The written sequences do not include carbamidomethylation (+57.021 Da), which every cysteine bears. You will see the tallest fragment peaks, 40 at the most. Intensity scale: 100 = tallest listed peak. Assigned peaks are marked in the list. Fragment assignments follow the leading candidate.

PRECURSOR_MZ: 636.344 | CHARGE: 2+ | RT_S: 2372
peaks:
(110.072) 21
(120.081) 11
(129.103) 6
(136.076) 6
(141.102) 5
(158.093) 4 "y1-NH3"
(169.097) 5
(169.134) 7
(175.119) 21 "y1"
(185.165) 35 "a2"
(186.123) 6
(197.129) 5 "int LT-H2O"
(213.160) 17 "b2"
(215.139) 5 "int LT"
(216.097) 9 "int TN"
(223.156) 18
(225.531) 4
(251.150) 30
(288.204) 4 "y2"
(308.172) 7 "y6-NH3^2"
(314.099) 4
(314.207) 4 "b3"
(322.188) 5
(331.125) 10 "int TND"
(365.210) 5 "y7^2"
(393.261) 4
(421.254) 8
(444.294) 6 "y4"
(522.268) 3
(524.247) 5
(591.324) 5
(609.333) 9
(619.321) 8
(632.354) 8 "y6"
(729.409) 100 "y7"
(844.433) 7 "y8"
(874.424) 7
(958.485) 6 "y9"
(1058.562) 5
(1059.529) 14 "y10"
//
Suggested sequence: VLTNDPGMGVIR, very strong, 99%
Calculated mass: 1270.6704 Da
Source protein: Urocanate hydratase (hutU, A0ABY6I677)
Protein positions: 515-526
Taxon: Streptomyces peucetius
Order not fixed by the main ion series: V1-L2, G7-M8, G9-V10

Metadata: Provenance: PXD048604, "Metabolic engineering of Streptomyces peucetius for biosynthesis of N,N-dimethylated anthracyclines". This one is from Streptomyces peucetius subsp. caesius. The sample was digested using trypsin. Note that the data were acquired on Q Exactive HF with HCD fragmentation.